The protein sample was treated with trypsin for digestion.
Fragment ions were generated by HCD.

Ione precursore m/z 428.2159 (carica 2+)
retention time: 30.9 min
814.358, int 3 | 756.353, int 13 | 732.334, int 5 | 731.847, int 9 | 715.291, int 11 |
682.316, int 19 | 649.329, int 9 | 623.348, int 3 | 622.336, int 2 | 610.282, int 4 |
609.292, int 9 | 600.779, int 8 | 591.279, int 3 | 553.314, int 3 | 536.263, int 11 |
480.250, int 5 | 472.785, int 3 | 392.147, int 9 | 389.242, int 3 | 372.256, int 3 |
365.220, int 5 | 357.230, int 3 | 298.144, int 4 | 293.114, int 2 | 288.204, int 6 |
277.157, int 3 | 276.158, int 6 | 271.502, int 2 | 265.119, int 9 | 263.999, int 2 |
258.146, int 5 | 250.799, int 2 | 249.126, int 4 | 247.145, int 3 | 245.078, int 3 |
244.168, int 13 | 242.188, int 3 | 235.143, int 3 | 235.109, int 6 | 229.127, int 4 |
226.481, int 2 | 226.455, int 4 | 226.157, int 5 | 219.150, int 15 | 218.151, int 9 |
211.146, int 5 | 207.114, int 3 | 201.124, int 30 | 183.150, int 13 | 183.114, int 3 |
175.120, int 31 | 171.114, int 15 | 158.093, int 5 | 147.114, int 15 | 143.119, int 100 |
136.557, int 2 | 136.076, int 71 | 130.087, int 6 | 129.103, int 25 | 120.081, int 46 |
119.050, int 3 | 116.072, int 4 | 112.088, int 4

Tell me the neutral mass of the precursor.
854.417 Da, where the mass equals 2 times (m/z − 1.00728).

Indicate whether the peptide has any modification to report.
Negative.

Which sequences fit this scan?
1. VFEDFAK [0.99]

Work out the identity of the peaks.
Imm-F 120.08; y1-H2O 129.10; y1-NH3 130.09; y1 147.11; y2-NH3 201.12; y2 218.15; a2 219.15; b2 247.15; y3 365.22; int. FED 392.15; y4 480.25; y5-H2O 591.28; y5 609.29; y6 756.35

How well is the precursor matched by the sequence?
The mass error is -0.2 ppm, as the calculated m/z is 428.2160.

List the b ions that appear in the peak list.
b2.